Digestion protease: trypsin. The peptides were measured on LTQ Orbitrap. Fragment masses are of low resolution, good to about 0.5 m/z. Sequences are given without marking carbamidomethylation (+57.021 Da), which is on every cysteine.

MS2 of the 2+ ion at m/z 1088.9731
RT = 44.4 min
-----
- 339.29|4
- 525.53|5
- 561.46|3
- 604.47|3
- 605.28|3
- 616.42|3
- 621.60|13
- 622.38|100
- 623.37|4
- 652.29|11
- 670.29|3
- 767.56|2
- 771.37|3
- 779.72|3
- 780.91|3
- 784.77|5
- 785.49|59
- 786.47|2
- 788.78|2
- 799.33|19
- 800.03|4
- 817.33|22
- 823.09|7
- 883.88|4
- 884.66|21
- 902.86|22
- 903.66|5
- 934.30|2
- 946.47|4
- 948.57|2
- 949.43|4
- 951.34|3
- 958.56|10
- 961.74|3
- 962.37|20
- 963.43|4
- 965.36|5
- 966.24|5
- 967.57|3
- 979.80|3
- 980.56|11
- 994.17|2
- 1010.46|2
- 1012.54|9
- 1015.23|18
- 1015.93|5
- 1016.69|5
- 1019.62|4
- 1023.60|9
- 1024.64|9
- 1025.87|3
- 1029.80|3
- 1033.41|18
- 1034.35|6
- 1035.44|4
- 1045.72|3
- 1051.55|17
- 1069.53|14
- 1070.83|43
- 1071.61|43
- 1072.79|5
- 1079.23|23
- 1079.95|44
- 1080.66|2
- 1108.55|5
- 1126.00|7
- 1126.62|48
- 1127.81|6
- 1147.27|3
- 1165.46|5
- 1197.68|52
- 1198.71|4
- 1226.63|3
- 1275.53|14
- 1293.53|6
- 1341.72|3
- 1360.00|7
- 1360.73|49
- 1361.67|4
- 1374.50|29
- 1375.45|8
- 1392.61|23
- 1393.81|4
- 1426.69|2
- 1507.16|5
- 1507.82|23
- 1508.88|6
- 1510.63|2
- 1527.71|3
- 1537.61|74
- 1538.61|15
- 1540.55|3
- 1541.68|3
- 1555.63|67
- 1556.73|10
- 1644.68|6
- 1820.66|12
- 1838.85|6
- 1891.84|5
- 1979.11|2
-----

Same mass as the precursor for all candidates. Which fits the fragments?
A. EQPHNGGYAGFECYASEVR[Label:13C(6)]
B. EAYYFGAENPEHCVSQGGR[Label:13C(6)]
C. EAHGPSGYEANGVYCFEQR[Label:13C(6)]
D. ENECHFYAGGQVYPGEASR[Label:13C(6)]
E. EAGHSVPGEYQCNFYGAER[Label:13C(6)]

D
The matched b and y ions number 5 for A, 6 for B, 5 for C, 26 for D and 4 for E.

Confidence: 99%
Fragment annotation:
339.29 → y3
604.47 → y6-H2O
622.38 → y6
623.37 → y6 iso1
652.29 → b5-H2O
670.29 → b5
785.49 → y7
786.47 → y7 iso1
799.33 → b6-H2O
817.33 → b6
823.09 → y15++
884.66 → y8
902.86 → y16++
958.56 → y17-H2O++
962.37 → b7-H2O
967.57 → y17++
980.56 → b7
1012.54 → y9
1023.60 → a8
1024.64 → y18++
1033.41 → b8-H2O
1051.55 → b8 or y10-H2O
1069.53 → y10
1079.95 → precursor-H2O++
1126.62 → y11
1127.81 → y11 iso1
1165.46 → b10
1197.68 → y12
1198.71 → y12 iso1
1275.53 → b11-H2O
1293.53 → b11
1360.73 → y13
1361.67 → y13 iso1
1374.50 → b12-H2O
1375.45 → b12-H2O iso1
1392.61 → b12
1507.82 → y14
1508.88 → y14 iso1
1527.71 → a13
1537.61 → b13-H2O
1555.63 → b13
1556.73 → b13 iso1
1820.66 → b16-H2O
1838.85 → b16
1891.84 → b17-H2O